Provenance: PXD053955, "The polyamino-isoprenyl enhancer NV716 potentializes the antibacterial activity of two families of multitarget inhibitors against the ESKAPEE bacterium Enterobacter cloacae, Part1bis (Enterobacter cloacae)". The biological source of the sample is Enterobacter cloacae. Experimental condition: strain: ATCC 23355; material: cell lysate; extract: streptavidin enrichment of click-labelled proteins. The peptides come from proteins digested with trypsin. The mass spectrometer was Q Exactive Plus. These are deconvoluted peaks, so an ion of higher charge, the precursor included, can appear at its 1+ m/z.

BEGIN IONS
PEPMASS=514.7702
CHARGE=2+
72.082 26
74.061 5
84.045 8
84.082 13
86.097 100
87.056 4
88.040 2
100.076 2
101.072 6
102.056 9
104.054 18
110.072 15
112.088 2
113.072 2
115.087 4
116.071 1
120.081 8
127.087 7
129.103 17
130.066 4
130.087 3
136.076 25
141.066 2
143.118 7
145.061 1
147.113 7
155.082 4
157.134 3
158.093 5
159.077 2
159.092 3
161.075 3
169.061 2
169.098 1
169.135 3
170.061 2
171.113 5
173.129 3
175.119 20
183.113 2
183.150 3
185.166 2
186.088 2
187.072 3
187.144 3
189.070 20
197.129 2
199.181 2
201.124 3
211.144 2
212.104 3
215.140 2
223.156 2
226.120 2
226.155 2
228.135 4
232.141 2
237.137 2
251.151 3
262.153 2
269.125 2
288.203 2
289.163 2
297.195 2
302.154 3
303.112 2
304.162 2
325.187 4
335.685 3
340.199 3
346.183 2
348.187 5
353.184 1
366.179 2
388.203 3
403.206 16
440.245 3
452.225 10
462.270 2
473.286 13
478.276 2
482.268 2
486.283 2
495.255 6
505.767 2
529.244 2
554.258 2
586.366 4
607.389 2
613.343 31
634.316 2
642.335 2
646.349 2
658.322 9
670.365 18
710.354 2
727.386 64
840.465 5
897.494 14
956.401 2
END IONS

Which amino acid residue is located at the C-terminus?
R, arginine.

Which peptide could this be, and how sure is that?
MGLGGPIGNGR [99%]

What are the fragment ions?
86.097 imm L/I
87.056 imm N
104.054 imm M
112.088 imm R-17
127.087 int. GP-28
143.118 int. GL-28
155.082 int. GP
158.093 y1-17
161.075 a2
171.113 int. GL
175.119 y1
183.150 int. PI-28
189.070 b2
211.144 int. PI
212.104 int. GGP
228.135 int. GLG
232.141 y2
302.154 b3
325.187 int. LGGP
335.685 y7(2+)
346.183 y3
403.206 y4
505.767 p-18(2+)
613.343 y6
670.365 y7
710.354 y8-17
727.386 y8
840.465 y9
897.494 y10

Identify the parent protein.
Epimerase (TUM16652_16660, A0ABD0BP68), residues 183 to 193 (other genes whose proteins hold it: 1).

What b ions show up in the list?
b2 and b3.

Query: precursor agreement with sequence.
Calculated m/z: 514.7689; error: +2.5 ppm.

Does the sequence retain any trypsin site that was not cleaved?
No, none.